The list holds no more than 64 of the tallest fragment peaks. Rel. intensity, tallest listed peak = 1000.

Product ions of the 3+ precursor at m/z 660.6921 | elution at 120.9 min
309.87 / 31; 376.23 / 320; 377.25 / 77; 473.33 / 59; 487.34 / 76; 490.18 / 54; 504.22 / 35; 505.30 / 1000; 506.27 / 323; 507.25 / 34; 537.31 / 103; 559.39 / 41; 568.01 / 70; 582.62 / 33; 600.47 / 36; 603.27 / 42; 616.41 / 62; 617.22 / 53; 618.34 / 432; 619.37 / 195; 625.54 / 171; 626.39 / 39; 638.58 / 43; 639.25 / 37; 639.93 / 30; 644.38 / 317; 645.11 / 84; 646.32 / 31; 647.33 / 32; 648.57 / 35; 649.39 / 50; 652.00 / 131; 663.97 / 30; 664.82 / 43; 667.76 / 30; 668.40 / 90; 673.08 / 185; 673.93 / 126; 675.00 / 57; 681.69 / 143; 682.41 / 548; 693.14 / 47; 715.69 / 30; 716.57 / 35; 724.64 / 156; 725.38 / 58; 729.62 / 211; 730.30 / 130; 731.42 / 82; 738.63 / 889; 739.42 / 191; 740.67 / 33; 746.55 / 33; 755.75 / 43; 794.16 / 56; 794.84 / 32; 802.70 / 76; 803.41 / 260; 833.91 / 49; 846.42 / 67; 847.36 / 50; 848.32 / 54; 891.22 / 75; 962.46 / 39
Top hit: AQDGSHPLSLQDLIEK(tmt), 99%
PTMs: a TMT 6/10/11-plex tag on K16
Elemental formula: C83[13C]4H143N22[15N]O29
Precursor error: +0.9 ppm
Backbone bonds with an ion: 7 of 15
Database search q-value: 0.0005
From protein: Protein transport protein Sec31A (SEC31A, O94979)
Stretches of unproven order: A1-G4, S5-P7, L8-Q11
Ions assigned: 376.23 y1, 377.25 y1 iso1, 505.30 y2, 506.27 y2 iso1, 537.31 y12^3, 618.34 y3, 619.37 y3 iso1, 625.54 b12^2, 644.38 y9^2, 673.08 b13-H2O^2, 681.69 b13^2, 729.62 b14-H2O^2, 738.63 b14^2, 846.42 y5

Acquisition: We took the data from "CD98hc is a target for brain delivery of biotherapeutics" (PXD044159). Sample species: Homo sapiens. The peptides result from digestion with trypsin. Acquired on Orbitrap Fusion with CID. MS2 resolution: low (0.5 m/z tolerance).